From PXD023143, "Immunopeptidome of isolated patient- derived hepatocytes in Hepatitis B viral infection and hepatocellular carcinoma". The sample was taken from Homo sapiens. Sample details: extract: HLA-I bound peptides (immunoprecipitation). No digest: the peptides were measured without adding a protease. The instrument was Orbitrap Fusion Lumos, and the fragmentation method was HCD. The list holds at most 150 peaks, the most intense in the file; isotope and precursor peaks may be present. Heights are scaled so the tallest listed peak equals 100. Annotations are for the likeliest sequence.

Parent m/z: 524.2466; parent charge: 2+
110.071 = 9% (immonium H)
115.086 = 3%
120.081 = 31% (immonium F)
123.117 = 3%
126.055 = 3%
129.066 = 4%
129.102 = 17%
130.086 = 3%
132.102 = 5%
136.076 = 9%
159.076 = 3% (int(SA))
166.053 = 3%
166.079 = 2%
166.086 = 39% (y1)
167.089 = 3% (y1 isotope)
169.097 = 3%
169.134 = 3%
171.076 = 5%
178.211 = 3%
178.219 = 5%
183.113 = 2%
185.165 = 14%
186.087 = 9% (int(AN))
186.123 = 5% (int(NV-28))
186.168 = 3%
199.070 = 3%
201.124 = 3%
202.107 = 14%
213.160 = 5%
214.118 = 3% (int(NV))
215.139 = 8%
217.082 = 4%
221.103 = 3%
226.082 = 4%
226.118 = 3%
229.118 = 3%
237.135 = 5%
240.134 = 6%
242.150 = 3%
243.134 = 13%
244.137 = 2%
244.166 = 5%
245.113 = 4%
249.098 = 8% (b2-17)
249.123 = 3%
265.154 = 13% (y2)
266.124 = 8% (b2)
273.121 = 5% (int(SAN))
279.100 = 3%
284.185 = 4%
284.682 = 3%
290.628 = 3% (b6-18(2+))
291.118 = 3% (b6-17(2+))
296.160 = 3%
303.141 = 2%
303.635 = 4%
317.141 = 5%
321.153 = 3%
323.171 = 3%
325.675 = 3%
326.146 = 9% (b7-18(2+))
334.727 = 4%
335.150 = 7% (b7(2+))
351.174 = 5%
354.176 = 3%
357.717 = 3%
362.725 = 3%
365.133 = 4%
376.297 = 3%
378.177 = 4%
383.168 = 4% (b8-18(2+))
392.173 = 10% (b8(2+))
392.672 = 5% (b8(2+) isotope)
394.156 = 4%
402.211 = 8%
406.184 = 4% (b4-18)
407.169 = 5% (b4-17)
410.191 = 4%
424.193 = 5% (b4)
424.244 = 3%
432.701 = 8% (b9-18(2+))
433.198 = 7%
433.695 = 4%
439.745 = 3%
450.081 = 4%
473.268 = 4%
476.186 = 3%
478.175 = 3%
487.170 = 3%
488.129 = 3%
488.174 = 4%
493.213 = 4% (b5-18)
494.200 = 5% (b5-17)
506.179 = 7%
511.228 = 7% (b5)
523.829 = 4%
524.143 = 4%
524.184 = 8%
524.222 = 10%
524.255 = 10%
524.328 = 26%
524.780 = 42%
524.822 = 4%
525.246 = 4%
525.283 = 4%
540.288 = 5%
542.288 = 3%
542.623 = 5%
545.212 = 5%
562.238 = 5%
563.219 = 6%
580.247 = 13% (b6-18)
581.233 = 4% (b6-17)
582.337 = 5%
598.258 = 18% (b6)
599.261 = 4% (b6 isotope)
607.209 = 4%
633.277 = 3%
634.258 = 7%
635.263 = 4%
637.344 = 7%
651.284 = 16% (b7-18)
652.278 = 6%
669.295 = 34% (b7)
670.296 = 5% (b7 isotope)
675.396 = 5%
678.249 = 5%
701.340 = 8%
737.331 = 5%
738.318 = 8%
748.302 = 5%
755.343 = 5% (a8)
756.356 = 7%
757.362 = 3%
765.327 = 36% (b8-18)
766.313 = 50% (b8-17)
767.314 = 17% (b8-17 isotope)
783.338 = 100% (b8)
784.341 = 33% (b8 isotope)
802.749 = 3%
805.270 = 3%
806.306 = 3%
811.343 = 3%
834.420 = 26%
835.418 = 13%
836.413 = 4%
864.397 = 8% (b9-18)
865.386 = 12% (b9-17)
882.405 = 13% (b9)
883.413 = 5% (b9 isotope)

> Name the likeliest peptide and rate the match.
QHSASSANVF (very high)

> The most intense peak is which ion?
m/z 783.338 is assigned as b8, that is, the first 8 residues (QHSASSAN), charge 1+.